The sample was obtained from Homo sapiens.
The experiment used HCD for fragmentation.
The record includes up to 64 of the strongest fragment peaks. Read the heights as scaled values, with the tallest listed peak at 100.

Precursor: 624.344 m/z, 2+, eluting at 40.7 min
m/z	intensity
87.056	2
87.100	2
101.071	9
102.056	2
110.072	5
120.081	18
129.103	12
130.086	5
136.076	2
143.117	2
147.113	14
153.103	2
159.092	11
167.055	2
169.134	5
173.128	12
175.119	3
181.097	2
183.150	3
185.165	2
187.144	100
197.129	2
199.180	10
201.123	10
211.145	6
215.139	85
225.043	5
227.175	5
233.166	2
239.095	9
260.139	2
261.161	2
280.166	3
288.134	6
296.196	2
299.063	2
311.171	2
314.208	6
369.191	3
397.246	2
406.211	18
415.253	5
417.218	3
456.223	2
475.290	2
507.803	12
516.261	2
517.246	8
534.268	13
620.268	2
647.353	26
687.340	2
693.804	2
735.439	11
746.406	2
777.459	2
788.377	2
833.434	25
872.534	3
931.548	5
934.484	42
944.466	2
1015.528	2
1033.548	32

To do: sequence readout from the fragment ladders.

The precursor is at m/z 624.344, its charge is 2+, and its neutral mass is 1246.673 Da.

y-ion ladder, read starting at the C-terminus, from H2O plus a proton (19.018):
y1 147.113: +128.095 = K
y3 406.211: +259.098 = a gap that fits C(+57.02) + V, or M + Q (order open)
y4 534.268: +128.057 = Q
y5 647.353: +113.085 = L/I
y6 833.434: +186.081 = W
y7 934.484: +101.050 = T
y8 1033.548: +99.064 = V
Step from the final y ion to the whole peptide (MH+): 214.13 = a gap that fits L/I + T (order open)

b fragments, read from the N-terminus, starting with one proton (1.007):
b2 215.139: +214.132 = a gap that fits L/I + T (order open)
b3 314.208: +99.069 = V
b4 415.253: +101.045 = T

Reading, N- to C-terminus: [214.132]VTWLQ[259.098]K (unresolved stretches are given as masses). L = Leu or Ile.

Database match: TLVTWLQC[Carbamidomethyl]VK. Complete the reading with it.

The gap of 214.132 is TL, calculated 214.132.
The gap of 259.098 is C[Carbamidomethyl]V, calculated 259.099.
The peptide's calculated mass is 1246.674 Da.

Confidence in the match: 99%
Fragment matches:
ion	m/z
immonium Q	101.071
y1-H2O	129.103
y1-NH3	130.086
y1	147.113
immonium W	159.092
int. VT-CO	173.128
a2	187.144
b2-H2O	197.129
int. VT	201.123
b2	215.139
int. TW-CO	260.139
int. TW	288.134
b3-H2O	296.196
b3	314.208
b4-H2O	397.246
y3	406.211
b4	415.253
y6^2	417.218
y4-H2O	516.261
y4-NH3	517.246
y4	534.268
y5	647.353
y6	833.434
y7	934.484
y8-H2O	1015.528
y8	1033.548